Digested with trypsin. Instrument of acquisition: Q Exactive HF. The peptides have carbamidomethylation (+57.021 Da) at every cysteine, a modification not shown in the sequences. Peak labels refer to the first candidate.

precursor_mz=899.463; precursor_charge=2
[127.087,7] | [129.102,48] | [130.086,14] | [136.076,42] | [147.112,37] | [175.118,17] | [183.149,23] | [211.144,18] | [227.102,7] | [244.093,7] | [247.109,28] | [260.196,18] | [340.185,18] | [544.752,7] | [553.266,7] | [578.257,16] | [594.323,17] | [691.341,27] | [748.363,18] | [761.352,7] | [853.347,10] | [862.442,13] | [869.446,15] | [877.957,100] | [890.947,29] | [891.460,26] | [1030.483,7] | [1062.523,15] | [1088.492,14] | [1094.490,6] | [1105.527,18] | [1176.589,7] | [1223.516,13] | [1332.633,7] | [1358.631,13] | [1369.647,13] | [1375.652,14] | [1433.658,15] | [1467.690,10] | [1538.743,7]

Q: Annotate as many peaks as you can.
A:
- y1-H2O, 129.102
- y1-NH3, 130.086
- imm(Y), 136.076
- y1, 147.112
- int. NE, 244.093
- y2, 260.196
- b8-NH3(2+), 544.752
- b8(2+), 553.266
- b4, 578.257
- y5, 594.323
- b5, 691.341
- b12-NH3(2+), 761.352
- b6, 862.442
- prec-NH3(2+), 890.947
- b8-NH3, 1088.492
- b8, 1105.527
- b11-NH3, 1358.631
- b11, 1375.652

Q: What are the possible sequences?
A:
- RYEEIK(carb)NEVGNYIK (confidence 0.90)